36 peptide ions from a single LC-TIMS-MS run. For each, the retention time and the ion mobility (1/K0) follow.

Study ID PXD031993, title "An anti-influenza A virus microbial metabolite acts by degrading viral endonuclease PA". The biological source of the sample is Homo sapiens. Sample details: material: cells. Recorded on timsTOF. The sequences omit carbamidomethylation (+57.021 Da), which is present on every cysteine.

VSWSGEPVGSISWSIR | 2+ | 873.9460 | 70.7 min | 1.088
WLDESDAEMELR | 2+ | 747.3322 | 53.6 min | 1.012
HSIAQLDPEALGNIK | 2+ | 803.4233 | 49.0 min | 1.065
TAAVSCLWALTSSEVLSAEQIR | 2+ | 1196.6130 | 86.5 min | 1.304
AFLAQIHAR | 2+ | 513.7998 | 28.6 min | 0.880
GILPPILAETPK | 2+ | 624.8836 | 72.2 min | 0.952
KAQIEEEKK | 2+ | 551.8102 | 4.4 min | 0.887
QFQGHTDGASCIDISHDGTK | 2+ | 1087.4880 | 19.9 min | 1.197
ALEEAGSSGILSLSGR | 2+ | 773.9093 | 51.6 min | 1.063
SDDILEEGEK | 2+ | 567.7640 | 23.8 min | 0.881
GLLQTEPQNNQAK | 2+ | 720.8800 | 21.2 min | 0.997
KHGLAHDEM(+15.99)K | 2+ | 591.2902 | 2.0 min | 0.894
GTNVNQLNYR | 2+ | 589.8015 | 19.2 min | 0.908
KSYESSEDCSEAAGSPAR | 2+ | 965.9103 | 8.1 min | 1.113
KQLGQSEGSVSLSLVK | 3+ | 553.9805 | 36.9 min | 0.876
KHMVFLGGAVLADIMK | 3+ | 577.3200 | 70.2 min | 0.852
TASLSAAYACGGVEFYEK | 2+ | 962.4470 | 53.4 min | 1.151
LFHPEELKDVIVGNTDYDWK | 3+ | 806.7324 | 67.0 min | 0.980
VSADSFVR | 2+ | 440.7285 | 25.6 min | 0.795
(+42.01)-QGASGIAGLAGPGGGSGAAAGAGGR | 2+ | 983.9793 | 54.3 min | 1.190
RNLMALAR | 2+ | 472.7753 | 23.3 min | 0.847
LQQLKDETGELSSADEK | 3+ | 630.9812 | 24.7 min | 0.855
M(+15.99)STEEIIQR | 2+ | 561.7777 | 18.6 min | 0.880
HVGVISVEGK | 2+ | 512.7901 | 17.9 min | 0.842
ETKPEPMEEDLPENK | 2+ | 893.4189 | 23.2 min | 1.091
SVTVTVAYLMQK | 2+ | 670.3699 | 60.3 min | 1.027
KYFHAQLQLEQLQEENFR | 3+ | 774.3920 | 49.6 min | 0.968
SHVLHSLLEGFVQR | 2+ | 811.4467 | 52.0 min | 1.105
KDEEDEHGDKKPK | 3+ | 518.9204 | 1.9 min | 0.783
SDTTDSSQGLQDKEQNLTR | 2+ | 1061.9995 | 18.1 min | 1.179
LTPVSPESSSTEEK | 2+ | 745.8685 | 17.8 min | 1.005
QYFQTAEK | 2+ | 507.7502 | 16.3 min | 0.880
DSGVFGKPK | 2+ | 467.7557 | 11.8 min | 0.862
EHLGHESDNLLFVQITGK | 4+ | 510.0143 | 53.2 min | 0.836
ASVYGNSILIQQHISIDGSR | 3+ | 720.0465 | 54.3 min | 0.916
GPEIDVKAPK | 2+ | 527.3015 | 25.9 min | 0.885